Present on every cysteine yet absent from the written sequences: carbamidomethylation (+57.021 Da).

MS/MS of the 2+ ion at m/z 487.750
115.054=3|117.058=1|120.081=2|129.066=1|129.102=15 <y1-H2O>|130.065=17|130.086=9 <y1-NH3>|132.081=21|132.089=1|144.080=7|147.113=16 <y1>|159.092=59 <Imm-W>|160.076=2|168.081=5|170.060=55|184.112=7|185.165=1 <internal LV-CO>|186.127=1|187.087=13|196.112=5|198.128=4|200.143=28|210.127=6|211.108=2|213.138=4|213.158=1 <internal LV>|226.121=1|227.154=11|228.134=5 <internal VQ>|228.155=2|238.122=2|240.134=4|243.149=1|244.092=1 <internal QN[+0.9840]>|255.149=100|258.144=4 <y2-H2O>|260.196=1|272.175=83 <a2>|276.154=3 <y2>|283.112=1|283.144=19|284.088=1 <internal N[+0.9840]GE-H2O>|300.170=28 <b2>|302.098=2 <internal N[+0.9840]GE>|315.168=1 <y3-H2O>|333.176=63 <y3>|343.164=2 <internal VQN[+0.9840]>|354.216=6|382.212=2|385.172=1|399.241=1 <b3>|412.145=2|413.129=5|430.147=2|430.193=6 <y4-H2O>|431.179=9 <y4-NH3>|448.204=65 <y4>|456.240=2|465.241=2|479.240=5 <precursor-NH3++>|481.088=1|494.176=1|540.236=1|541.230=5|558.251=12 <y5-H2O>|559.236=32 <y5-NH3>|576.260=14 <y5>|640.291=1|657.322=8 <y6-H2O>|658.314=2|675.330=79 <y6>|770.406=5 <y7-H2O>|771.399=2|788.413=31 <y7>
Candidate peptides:
1. WLVQN[+0.9840]GEK (prob. 0.99)
Modified residues: deamidation on N5 | Chemical formula: C44H67N11O14 | Bond coverage: 7 of 7 | From protein: Tetratricopeptide repeat protein 23-like (TTC23L, Q6PF05) | Protein positions: 351-358 | Protein's organism: Homo sapiens | Observed mass: 973.485 Da | Residues whose order the peaks leave open: none

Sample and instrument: The sample was sourced from Homo sapiens. Digestion was done with trypsin. Fragmentation by HCD.